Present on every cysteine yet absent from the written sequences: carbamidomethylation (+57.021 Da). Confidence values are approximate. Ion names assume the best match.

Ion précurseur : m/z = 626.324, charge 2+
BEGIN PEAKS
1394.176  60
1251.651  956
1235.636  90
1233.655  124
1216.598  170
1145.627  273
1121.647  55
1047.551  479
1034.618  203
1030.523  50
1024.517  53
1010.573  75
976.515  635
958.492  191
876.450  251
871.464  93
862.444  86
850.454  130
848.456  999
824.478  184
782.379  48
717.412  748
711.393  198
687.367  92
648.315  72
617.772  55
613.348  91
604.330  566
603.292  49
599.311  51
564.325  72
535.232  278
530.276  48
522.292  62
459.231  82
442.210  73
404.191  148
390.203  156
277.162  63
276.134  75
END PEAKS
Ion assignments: 276.134 -> b3, 390.203 -> y4, 404.191 -> b4, 535.232 -> b5, 604.330 -> y5, 648.315 -> b6, 717.412 -> y6, 848.456 -> y7, 862.444 -> b7, 958.492 -> y8-H2O, 976.515 -> y8, 1030.523 -> y9-NH3, 1047.551 -> y9
Putative peptide: GFAQMLK[+86.0368]DGAK
Reliability: 90%
Modified residues: hydroxyisobutyrylation on K7; Elemental formula: C55H90N14O17S; Calculated monoisotopic mass: 1250.6329 Da; Share of listed intensity explained: 55%; Bonds covered: 6 of 10; Order not shown by the fragments: G1-F2, D8-K11

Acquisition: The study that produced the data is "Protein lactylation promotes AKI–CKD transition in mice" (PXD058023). organism=Mus musculus. Digestion of the proteins employed trypsin. Spectrometer: timsTOF Pro. Note that fragments of known charge are reported as if singly charged.